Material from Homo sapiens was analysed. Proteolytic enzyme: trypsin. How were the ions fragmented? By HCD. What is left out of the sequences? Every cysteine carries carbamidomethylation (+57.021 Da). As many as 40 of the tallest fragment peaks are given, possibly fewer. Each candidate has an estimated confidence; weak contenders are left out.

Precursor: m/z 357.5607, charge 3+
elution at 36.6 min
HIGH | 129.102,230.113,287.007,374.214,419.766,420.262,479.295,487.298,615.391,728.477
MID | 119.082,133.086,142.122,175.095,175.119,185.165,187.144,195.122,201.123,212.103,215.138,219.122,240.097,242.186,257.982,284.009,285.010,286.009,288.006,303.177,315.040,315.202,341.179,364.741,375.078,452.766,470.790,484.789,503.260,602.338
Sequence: LTQLKIAQR
Chance of being right: 99%
PTMs: none
Theoretical neutral mass: 1069.6608 Da
Taxon: Homo sapiens
Stretches of unproven order: none
Labelled peaks: y1 175.119, a2 187.144, TQ-H2O internal 212.103, b2 215.138, TQ internal 230.113, LK internal 242.186, y2 303.177, a3 315.202, y6²⁺ 364.741, y3 374.214, y7-NH3²⁺ 420.262, y8²⁺ 479.295, y4 487.298, y5 615.391, y6 728.477